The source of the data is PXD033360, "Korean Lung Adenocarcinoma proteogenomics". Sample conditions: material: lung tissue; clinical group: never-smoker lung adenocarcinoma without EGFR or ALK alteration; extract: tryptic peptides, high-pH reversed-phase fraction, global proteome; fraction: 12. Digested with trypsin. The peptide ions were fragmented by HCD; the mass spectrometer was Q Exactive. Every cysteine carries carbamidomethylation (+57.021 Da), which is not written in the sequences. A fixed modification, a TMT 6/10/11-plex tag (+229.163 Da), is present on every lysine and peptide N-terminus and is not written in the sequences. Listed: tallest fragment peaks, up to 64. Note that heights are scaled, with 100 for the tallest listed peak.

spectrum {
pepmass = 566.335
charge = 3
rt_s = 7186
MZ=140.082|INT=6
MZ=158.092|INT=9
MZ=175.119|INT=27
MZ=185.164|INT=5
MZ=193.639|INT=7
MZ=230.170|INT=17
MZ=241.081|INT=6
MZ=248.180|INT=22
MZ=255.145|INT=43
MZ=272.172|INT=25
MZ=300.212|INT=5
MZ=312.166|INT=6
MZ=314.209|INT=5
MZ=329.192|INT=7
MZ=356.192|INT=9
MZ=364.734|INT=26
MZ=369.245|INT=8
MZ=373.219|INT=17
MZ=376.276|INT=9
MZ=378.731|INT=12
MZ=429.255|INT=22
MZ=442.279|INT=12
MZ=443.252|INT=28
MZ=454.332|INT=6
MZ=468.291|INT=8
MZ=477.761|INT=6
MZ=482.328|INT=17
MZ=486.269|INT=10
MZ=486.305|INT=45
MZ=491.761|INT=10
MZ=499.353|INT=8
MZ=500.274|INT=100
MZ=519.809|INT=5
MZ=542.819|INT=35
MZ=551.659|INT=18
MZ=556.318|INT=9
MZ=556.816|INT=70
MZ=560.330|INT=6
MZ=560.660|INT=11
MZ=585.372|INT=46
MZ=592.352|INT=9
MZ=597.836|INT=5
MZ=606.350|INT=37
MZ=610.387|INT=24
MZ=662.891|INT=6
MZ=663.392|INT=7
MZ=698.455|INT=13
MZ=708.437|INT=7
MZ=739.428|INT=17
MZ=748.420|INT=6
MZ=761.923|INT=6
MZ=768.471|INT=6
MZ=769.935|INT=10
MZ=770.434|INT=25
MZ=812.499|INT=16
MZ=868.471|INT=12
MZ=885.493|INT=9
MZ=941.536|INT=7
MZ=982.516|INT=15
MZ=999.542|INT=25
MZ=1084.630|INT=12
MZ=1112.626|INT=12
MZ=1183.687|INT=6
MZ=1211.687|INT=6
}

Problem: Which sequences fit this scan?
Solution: RLQEENLVITPR
Confidence: firm, 99%

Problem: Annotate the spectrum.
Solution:
y1-NH3	158.092
y1	175.119
b1++	193.639
whole tag	230.170
y2-NH3	255.145
y2	272.172
b3++	314.209
y3-NH3	356.192
y3	373.219
b4++	378.731
b5++	443.252
y4-H2O	468.291
b2-NH3	482.328
y4	486.305
b6-NH3++	491.761
b2	499.353
b6++	500.274
b7++	556.816
p-H2O+++	560.330
p-NH3+++	560.660
y5	585.372
b8-NH3++	597.836
b8++	606.350
b3-NH3	610.387
b9++	662.891
b9++ M+1	663.392
y6	698.455
b4-NH3	739.428
y7	812.499
b5-NH3	868.471
b5	885.493
y8	941.536
b6-NH3	982.516
b6	999.542
a7	1084.630
b7	1112.626
b8	1211.687